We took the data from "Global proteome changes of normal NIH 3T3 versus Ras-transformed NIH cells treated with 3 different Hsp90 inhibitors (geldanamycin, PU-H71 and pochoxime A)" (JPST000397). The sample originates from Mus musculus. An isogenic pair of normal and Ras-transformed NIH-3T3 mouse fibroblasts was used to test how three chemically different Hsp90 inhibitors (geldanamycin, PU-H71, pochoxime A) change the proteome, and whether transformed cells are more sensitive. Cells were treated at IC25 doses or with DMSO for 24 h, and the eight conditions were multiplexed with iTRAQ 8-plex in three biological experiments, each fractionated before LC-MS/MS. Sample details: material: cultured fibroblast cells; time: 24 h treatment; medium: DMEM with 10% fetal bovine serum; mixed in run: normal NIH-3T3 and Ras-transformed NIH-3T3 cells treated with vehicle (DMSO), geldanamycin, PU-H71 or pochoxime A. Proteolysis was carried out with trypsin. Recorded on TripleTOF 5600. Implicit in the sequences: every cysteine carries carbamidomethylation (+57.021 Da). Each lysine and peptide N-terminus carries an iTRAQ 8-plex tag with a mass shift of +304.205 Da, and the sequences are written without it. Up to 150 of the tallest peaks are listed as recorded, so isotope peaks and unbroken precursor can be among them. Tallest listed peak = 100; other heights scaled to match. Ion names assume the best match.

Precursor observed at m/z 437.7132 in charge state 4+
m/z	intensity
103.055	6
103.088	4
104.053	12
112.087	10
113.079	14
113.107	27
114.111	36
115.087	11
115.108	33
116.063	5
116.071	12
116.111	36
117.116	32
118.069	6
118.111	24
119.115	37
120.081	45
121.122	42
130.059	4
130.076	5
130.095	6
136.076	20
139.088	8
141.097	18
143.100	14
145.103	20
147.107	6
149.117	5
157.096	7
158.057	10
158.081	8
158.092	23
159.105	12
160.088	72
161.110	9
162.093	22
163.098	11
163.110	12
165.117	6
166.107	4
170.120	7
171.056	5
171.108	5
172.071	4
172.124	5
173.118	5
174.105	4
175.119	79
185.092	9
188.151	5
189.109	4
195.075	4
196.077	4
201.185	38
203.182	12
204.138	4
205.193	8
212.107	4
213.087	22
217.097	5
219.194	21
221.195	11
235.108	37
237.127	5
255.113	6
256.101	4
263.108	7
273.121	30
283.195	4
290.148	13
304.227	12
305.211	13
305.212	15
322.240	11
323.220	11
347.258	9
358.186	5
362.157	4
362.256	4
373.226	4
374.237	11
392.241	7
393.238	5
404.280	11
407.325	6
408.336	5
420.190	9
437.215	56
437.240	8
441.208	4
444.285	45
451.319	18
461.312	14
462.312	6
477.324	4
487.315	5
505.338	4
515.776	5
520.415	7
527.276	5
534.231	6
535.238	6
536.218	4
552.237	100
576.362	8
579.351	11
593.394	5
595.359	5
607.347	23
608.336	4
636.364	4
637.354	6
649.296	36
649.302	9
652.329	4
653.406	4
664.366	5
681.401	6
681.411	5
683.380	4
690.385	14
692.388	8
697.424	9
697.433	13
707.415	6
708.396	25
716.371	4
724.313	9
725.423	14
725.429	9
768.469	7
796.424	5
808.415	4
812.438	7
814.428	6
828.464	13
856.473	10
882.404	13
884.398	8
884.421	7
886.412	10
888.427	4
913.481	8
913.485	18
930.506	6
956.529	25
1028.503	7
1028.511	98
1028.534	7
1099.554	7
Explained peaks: 175.119 [y1 +R]; 290.148 [y2 +D]; 552.237 [y4 +DF]; 649.296 [y5 +P]; 461.312 [b1 +R]; 725.423 [b3 +YT]; 856.473 [b4 +M]; 913.485 [b5 +G]; 1028.511 [b6 +D]; 1099.554 [b7 +A]; 158.092 [y1-NH3]; 273.121 [y2-NH3]; 420.190 [y3-NH3]; 534.231 [y4-H2O]; 607.347 [b2-NH3]; 707.415 [b3-H2O]; 708.396 [b3-NH3]; 697.433 [a3]; 104.053 [imm M]; 112.087 [imm R-NH3]; 136.076 [imm Y]; 305.212 [intact tag]; 113.107 [tag reporter]; 114.111 [tag reporter]; 115.108 [tag reporter]; 116.111 [tag reporter]; 117.116 [tag reporter]; 118.111 [tag reporter]; 119.115 [tag reporter]; 121.122 [tag reporter]; 462.312 [b1 iso1]
Proposed sequence: RYTMGDAPDFDR (confidence 99%)
Mods: only the fixed ones; Calculated mass: 1746.8302 Da; Precursor error: -3.7 ppm; Bond coverage: 9 of 11; Order not fixed by the main ion series: Y2-T3, D9-F10